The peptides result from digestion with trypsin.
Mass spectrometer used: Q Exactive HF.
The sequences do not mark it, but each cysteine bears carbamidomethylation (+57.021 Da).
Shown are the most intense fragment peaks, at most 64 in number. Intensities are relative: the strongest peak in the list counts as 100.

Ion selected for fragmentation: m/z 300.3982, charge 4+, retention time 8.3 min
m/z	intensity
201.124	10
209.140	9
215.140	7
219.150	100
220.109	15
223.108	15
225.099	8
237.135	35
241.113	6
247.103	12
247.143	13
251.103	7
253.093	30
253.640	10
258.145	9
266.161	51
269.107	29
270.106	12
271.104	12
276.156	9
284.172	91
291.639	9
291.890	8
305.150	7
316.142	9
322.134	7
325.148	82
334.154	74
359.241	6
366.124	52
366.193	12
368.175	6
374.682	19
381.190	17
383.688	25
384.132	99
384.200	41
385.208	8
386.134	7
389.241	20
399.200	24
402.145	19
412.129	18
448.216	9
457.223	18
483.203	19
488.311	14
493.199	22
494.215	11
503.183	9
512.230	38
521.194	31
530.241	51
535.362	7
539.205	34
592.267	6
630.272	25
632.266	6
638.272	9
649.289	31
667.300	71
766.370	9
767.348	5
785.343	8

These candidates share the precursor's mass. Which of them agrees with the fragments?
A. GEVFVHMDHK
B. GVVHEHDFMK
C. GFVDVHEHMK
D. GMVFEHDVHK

Which one? A, GEVFVHMDHK. For the b and y ions, the match counts are 11 for A, 1 for B, 2 for C and 2 for D.

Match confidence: 99%
Matched peaks: y5+++ (223.108) | a3 (258.145) | y2-H2O (266.161) | y2 (284.172) | y7+++ (305.150) | y5-H2O++ (325.148) | y5++ (334.154) | int. VHM (368.175) | y6-H2O++ (374.682) | y9+++ (381.190) | y6++ (383.688) | int. HMD (384.132) | y3 (399.200) | y7-H2O++ (448.216) | y7++ (457.223) | int. VHMD (483.203) | y4-H2O (512.230) | int. HMDH (521.194) | y4 (530.241) | y5-H2O (649.289) | y5 (667.300) | y6 (766.370)